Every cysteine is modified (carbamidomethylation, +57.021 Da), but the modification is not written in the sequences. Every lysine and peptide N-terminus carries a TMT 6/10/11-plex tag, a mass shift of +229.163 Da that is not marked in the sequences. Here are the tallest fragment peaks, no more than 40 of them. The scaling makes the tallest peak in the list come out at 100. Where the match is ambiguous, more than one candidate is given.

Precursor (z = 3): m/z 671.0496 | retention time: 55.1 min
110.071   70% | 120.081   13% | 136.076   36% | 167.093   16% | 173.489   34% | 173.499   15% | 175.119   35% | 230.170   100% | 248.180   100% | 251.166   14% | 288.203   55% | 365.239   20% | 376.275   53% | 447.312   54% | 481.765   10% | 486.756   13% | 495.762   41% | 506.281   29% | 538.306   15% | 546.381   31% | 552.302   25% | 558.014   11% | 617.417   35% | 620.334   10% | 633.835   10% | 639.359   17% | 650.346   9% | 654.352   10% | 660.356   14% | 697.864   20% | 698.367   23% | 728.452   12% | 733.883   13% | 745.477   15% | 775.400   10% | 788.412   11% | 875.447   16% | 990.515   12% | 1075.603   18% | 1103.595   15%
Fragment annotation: 136.08 Imm-Y; 230.17 intact tag; 376.28 y1+; 447.31 y2+; 486.76 b8-H2O++; 495.76 b8++; 546.38 y3+; 552.30 b9++; 617.42 y4+; 633.84 b10++; 697.86 b11++; 698.37 b11++ isotope; 728.45 y5-NH3+; 745.48 y5+; 990.52 b8+; 1075.60 a9+; 1103.60 b9+
Best hit: RGSNATSSLYQAVAK
How sure: confident
PTMs: only the fixed ones
Elemental formula: C81[13C]8H149N23[15N]2O27
Precursor mass error: +0.3 ppm
Intensity explained: 48%
Backbone bonds with an ion: 7 of 14
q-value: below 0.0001
Precursor neutral mass: 2010.127 Da

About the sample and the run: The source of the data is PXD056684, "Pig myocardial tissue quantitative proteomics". Sample from Sus scrofa domesticus. The sample: strain: Large White; material: myocardial tissue. The proteins underwent trypsin digestion. Run on Orbitrap Fusion, fragmented with HCD.